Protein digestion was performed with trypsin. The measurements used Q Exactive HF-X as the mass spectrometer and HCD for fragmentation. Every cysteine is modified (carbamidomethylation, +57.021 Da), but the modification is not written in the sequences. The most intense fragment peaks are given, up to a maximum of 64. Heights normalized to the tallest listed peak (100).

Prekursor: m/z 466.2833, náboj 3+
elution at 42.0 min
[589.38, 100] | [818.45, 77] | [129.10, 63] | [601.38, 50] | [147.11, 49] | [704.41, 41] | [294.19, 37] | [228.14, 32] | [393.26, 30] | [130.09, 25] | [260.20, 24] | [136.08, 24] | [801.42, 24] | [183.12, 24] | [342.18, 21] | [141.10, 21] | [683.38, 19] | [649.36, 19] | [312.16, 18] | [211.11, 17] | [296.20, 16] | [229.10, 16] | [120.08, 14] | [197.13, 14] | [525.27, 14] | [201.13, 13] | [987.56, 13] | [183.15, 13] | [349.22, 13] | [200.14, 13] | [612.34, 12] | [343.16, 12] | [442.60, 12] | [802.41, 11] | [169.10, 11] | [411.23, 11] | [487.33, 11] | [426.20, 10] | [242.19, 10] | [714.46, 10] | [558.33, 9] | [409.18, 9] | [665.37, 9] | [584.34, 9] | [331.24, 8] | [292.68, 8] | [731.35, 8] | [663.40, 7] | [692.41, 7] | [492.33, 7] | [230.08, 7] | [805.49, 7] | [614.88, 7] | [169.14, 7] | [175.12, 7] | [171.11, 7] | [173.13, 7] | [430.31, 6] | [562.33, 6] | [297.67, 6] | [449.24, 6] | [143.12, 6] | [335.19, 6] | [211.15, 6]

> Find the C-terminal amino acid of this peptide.
K = lysine.

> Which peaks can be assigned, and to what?
y1 = 147.11 | y2 = 260.20 | y4 = 487.33 | y5 = 601.38 | y6 = 714.46 | y9 = 987.56 | y10++ = 558.33 | y11++ = 614.88 | y12++ = 663.40 | y12+++ = 442.60 | b2 = 169.10 | b7 = 683.38 | y1-H2O = 129.10 | y1-NH3 = 130.09 | y2-H2O = 242.19 | y5-NH3 = 584.34 | y5-NH3++ = 292.68 | y6-NH3++ = 349.22 | b4-NH3 = 393.26 | b4-NH3++ = 197.13 | b7-H2O = 665.37 | a2 = 141.10 | internal INN = 342.18 | internal PLKDAS = 612.34

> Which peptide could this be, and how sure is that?
APLKDASINNIIK [99%]
Likely also present: INDPVVFK, 2+, precursor 466.27. Ions: b2 = 228.14 | y2 = 294.19 | b3 = 343.16 | y4 = 492.33 | y5 = 589.38 | y6 = 704.41 | y7 = 818.45